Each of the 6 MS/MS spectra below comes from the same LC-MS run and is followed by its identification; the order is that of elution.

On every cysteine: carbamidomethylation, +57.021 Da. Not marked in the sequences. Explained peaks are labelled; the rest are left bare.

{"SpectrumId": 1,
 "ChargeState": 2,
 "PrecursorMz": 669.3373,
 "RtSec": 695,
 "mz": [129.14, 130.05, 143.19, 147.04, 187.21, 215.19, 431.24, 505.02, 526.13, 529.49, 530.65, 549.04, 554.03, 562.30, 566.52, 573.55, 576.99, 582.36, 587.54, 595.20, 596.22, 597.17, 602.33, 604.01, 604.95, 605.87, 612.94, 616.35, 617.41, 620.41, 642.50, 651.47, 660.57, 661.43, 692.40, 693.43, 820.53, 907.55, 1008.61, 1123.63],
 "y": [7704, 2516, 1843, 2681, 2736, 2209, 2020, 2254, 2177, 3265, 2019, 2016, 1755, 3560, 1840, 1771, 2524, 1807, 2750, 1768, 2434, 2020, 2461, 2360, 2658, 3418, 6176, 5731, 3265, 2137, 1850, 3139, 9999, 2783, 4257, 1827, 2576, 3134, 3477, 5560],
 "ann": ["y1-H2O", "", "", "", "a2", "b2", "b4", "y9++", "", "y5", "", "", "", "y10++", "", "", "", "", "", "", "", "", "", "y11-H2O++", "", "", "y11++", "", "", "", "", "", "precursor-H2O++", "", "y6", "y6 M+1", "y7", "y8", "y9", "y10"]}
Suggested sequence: LTDTSKYTGSHK, probability 0.99
Mass error: -1.7 ppm
Cleavages seen: 7 of 11
Neutral mass: 1336.660 Da
Residues whose order the peaks leave open: T8-K12

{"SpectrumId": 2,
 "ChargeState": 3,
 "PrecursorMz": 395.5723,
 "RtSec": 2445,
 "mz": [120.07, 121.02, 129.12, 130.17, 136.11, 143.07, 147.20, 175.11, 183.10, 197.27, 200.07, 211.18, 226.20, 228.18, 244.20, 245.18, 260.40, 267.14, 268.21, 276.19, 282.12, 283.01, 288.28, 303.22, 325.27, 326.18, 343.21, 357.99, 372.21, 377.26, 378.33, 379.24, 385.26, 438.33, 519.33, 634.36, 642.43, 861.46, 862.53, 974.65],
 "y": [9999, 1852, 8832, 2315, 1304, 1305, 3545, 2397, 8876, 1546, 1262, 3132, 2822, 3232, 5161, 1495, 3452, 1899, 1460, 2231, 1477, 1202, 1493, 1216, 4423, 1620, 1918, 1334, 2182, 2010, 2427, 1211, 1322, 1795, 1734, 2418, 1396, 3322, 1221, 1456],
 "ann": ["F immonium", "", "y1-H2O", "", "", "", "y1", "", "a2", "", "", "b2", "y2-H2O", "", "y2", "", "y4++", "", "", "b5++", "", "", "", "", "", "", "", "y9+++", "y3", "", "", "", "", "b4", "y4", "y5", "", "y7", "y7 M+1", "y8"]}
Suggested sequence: IPLNIDFKPK, probability 0.99
Mass error: -1.2 ppm
Cleavages seen: 9 of 9
Neutral mass: 1183.695 Da
Residues whose order the peaks leave open: none

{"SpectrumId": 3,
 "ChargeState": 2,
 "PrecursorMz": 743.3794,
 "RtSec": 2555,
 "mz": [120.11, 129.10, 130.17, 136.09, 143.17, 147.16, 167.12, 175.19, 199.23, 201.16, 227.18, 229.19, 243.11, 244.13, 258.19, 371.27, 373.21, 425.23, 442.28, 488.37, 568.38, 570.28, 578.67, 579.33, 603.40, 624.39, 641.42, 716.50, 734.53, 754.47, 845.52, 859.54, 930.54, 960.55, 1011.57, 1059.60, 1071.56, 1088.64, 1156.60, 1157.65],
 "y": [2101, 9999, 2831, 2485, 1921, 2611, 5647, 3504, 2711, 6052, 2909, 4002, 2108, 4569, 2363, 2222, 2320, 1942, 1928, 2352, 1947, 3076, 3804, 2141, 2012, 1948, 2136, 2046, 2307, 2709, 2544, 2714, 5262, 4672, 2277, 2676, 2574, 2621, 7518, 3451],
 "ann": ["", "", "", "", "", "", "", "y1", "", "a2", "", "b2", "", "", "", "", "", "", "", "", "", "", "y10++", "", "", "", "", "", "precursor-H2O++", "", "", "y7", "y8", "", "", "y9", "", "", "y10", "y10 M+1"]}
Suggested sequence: DITPEATQQVLDR, probability 0.99
Mass error: -1.9 ppm
Cleavages seen: 6 of 12
Neutral mass: 1484.744 Da
Residues whose order the peaks leave open: D1-I2, T7-D12

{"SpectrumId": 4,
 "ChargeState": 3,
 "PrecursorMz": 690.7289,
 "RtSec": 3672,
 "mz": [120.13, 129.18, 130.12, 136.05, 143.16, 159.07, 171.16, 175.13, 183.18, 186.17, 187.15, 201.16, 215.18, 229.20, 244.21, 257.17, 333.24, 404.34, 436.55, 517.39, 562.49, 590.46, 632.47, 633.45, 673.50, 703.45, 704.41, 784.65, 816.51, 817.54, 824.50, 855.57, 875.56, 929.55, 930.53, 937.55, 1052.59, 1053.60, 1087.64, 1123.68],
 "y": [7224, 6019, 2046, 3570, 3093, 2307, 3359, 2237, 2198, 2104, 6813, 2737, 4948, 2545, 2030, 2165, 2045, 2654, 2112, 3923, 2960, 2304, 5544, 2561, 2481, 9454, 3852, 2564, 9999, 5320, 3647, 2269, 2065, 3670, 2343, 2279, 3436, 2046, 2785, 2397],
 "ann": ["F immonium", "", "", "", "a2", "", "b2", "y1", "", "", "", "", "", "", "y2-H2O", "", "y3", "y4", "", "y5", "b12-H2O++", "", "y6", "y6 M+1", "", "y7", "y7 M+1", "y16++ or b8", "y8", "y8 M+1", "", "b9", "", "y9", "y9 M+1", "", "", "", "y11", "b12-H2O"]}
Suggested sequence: VAFGKPLAAQGTILADIAASR, probability 0.99
Mass error: +0.7 ppm
Cleavages seen: 11 of 20
Neutral mass: 2069.165 Da
Residues whose order the peaks leave open: V1-A2, F3-A9, G11-T12, A19-S20

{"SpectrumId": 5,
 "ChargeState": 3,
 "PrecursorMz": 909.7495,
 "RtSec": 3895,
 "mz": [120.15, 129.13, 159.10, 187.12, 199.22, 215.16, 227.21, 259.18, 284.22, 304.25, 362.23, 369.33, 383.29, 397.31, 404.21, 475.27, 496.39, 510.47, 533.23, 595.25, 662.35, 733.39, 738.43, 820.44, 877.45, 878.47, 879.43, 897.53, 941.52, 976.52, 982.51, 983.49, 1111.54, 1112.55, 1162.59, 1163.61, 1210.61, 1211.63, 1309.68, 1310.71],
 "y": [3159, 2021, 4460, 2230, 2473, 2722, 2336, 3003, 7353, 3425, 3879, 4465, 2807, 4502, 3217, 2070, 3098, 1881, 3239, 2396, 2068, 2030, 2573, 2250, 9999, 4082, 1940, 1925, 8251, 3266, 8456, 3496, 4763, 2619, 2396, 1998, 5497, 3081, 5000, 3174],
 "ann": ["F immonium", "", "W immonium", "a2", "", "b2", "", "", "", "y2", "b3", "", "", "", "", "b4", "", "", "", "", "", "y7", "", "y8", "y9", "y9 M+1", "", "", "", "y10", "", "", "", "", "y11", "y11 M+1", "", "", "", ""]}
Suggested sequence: DVFILSTDDHCYVWVGSGASVDER, probability 0.90
Mass error: -0.6 ppm
Cleavages seen: 9 of 23
Neutral mass: 2726.227 Da
Residues whose order the peaks leave open: D1-V2, L5-V13, G18-D22, E23-R24

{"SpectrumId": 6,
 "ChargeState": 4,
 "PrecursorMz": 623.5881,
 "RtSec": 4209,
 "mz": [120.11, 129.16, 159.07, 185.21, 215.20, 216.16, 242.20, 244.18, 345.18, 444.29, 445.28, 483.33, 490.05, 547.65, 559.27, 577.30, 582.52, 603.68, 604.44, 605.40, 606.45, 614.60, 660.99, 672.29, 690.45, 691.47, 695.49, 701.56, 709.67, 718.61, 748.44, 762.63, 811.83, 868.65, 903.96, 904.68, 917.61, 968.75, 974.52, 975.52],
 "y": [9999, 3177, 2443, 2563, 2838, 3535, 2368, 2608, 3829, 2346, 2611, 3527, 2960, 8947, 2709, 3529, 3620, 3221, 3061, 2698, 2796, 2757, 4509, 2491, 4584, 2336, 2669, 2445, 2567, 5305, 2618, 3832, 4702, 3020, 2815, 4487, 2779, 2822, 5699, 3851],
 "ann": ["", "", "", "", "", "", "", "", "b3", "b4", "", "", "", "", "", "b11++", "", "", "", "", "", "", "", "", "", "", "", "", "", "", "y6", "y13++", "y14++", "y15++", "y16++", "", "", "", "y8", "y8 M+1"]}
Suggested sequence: TDQVIQALVALIHDPEPEHPLR, probability 0.90
Mass error: +0.1 ppm
Cleavages seen: 9 of 21
Neutral mass: 2490.323 Da
Residues whose order the peaks leave open: T1-Q3, I5-Q6, A10-L11, I12-D14, P15-E16, P17-R22

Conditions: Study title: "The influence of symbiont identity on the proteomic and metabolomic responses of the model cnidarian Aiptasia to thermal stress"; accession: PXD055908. Organism: Exaiptasia diaphana. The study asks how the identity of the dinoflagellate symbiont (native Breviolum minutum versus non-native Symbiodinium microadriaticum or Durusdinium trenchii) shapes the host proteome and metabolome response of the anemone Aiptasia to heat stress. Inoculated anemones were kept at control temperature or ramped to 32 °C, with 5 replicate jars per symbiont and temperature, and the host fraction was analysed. Experimental condition: material: host tissue fraction (symbionts removed). Proteins were proteolysed with trypsin. Instrument: Orbitrap Fusion Lumos; fragmentation: HCD. Expect fragment mass errors of up to 0.5 m/z.